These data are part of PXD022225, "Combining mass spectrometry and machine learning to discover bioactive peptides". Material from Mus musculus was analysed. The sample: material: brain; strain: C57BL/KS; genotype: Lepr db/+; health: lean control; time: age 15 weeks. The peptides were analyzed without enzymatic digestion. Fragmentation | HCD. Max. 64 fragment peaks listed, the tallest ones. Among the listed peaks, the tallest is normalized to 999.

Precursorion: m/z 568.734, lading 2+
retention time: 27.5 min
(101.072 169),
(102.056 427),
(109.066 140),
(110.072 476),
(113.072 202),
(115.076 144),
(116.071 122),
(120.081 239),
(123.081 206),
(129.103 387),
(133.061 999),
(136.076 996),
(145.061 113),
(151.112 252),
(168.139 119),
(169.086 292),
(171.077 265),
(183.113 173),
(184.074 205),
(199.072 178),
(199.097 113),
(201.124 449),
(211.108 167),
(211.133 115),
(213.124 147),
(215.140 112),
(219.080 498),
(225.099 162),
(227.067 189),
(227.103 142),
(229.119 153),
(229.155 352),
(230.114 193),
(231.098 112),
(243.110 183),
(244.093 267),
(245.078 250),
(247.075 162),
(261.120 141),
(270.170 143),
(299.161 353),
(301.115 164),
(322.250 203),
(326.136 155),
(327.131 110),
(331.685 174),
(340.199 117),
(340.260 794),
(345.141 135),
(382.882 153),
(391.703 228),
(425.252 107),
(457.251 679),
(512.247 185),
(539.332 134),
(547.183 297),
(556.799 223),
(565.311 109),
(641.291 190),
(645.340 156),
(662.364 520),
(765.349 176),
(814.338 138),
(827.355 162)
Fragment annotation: {"y(1)": 133.061, "y(2)": 261.120, "b(2)": 247.075, "b(5)": 547.183, "y(2)-H2O": 243.110, "y(2)-NH3": 244.093, "y(3)-NH3": 345.141, "a(2)": 219.080, "imm Q": 101.072, "imm E": 102.056}
Top hit: DMGNEIDTQN, 90%
Mods: none
Calculated monoisotopic mass: 1135.4452 Da
Share of listed intensity explained: 21%
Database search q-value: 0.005
Organism: Mus musculus
Order taken from the database: D1-M2, G3-E5, I6-T8